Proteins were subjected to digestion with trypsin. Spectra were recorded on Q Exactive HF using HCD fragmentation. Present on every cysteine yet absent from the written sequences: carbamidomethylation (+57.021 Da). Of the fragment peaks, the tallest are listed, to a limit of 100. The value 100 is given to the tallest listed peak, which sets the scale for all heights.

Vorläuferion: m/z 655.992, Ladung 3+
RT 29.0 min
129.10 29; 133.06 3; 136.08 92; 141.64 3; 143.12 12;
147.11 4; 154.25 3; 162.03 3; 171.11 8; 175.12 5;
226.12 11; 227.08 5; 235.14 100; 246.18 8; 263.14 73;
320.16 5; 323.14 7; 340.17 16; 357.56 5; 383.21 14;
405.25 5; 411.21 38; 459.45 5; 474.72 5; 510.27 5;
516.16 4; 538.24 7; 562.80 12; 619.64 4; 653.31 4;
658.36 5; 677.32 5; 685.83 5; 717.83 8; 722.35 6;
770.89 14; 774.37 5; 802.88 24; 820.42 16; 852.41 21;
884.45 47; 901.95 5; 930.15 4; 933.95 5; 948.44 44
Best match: VYVGIEDNKPEAIESM(+15.99)R [almost certain]
Elemental formula: C84H136N22O30S
Calculated mass: 1964.9513 Da
Explained intensity: 72%
Bonds covered: 10 of 16
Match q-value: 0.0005
Neutral mass: 1964.954 Da
Termini: one end was not made by the enzyme
Residues whose order the peaks leave open: D7-K9, P10-E11, A12-I13, E14-M16
What each peak is: 136.08 immonium Y | 143.12 int GI-CO | 171.11 int GI | 175.12 y1 | 235.14 a2 | 263.14 b2 | 320.16 int YVG | 474.72 y8²⁺ | 538.24 y4 | 653.31 y11²⁺ | 685.83 y12-CH4SO²⁺ | 717.83 y12²⁺ | 722.35 y6 | 770.89 b14-NH3²⁺ | 774.37 y13²⁺ | 802.88 y14²⁺ | 820.42 y15-CH4SO²⁺ | 852.41 y15²⁺ | 884.45 y8-CH4SO | 901.95 y16-CH4SO²⁺ | 933.95 y16²⁺ | 948.44 y8